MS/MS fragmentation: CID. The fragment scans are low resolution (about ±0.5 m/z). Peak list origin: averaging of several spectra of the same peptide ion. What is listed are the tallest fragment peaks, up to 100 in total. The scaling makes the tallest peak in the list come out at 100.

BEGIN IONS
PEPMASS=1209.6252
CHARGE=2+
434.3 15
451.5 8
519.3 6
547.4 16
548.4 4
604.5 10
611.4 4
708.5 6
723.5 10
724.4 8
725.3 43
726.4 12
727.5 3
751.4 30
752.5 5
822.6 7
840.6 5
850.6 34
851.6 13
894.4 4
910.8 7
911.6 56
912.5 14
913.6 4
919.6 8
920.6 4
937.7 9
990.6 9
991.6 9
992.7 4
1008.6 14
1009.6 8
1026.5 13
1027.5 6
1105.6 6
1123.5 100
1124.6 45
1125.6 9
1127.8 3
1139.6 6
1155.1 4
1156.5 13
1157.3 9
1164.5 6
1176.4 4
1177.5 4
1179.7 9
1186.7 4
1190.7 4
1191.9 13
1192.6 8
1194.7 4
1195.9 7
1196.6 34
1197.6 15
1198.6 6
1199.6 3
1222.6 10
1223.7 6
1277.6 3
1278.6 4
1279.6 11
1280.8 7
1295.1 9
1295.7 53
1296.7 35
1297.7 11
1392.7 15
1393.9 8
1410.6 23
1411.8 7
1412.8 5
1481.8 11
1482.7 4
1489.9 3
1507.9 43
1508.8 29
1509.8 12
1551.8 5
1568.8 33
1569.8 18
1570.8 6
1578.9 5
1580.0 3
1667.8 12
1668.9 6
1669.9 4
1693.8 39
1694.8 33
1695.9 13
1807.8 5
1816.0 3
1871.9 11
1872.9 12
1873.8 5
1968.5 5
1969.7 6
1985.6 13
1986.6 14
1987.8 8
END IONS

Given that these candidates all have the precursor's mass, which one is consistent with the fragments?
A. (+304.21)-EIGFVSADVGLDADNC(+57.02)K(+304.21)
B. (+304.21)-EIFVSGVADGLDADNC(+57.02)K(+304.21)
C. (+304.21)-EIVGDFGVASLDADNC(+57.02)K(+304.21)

Candidate A. Compare the matched b and y ions: 30 for A, 21 for B and 20 for C.

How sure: very strong
Peak identities: 434.3 is b(1) | 451.5 is y(1) | 519.3 is a(2) | 547.4 is b(2) | 548.4 is b(2) isotope | 604.5 is b(3) | 611.4 is y(2) | 708.5 is y(3)-NH3 | 723.5 is a(4) | 725.3 is y(3) | 726.4 is y(3) isotope | 751.4 is b(4) | 752.5 is b(4) isotope | 840.6 is y(4) | 850.6 is b(5) | 851.6 is b(5) isotope | 894.4 is y(5)-NH3 | 911.6 is y(5) | 912.5 is y(5) isotope | 919.6 is b(6)-H2O | 920.6 is b(6)-H2O isotope | 937.7 is b(6) | 990.6 is b(7)-H2O | 1008.6 is b(7) | 1026.5 is y(6) | 1027.5 is y(6) isotope | 1105.6 is b(8)-H2O | 1123.5 is b(8) | 1124.6 is b(8) isotope | 1139.6 is y(7) | 1179.7 is y(8)-NH3 | 1194.7 is a(9) | 1196.6 is y(8) | 1197.6 is y(8) isotope | 1222.6 is b(9) | 1223.7 is b(9) isotope | 1277.6 is y(9)-H2O | 1278.6 is y(9)-NH3 | 1279.6 is b(10) | 1280.8 is b(10) isotope | 1295.7 is y(9) | 1296.7 is y(9) isotope | 1392.7 is b(11) or y(10)-H2O | 1410.6 is y(10) | 1411.8 is y(10) isotope | 1481.8 is y(11) | 1482.7 is y(11) isotope | 1489.9 is b(12)-H2O | 1507.9 is b(12) | 1508.8 is b(12) isotope | 1551.8 is y(12)-NH3 | 1568.8 is y(12) | 1569.8 is y(12) isotope | 1578.9 is b(13) | 1580.0 is b(13) isotope | 1667.8 is y(13) | 1668.9 is y(13) isotope | 1693.8 is b(14) | 1694.8 is b(14) isotope | 1807.8 is b(15) | 1871.9 is y(15) | 1872.9 is y(15) isotope